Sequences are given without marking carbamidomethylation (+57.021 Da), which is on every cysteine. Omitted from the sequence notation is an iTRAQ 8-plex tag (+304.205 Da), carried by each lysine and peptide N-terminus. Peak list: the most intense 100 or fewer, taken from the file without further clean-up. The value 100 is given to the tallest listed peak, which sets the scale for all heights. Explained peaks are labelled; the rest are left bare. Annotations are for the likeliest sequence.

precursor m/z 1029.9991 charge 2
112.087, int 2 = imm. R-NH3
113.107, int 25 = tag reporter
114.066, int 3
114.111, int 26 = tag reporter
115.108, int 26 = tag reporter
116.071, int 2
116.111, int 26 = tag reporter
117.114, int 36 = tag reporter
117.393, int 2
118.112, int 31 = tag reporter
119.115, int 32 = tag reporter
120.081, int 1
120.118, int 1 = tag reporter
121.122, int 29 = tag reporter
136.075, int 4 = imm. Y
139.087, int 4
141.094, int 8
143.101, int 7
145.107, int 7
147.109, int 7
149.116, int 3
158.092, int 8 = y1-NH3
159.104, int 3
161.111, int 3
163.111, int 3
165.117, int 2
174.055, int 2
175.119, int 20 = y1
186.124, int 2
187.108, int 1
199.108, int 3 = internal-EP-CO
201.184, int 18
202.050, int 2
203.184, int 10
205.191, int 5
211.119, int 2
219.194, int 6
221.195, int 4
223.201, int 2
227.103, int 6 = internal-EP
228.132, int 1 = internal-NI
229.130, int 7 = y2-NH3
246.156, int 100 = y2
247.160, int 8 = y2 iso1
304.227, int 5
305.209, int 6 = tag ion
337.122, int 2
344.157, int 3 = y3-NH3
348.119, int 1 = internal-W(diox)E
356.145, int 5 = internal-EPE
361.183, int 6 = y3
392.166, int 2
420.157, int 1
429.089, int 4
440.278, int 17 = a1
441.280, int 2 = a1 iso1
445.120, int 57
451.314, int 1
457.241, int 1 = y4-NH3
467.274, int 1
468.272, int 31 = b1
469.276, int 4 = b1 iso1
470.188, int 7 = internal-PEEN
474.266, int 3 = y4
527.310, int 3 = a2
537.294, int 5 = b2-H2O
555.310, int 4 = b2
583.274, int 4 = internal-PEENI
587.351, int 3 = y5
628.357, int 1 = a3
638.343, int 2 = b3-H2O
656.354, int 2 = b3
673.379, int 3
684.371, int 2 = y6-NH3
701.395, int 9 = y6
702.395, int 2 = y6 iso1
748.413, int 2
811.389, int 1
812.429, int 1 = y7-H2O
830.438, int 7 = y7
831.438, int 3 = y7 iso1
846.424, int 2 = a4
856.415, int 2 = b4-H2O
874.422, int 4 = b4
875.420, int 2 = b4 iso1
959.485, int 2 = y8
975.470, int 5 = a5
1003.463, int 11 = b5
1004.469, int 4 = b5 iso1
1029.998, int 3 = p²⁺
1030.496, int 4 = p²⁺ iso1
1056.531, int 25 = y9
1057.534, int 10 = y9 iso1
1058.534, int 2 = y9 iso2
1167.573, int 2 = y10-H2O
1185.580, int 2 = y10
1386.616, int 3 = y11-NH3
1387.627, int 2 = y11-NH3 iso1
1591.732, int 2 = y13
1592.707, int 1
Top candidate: YSTW(diox)EPEENILDAR, 90%
Modifications: dioxidation on W4 | Elemental formula: C83[13C]7H135N22[15N]O32 | Monoisotopic mass: 2057.9849 Da | Intensity explained: 76% | Bonds covered: 13 of 13 | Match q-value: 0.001 | Precursor neutral mass: 2057.984 Da

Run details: The sample is from Rattus rattus. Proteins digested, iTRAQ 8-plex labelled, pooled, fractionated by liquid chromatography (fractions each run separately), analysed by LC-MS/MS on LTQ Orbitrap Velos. Sample details: material: INS-1E insulinoma cells; strain: INS-1E. Protein digestion was performed with trypsin. For these measurements the instrument was LTQ Orbitrap Velos and fragmentation was done by HCD.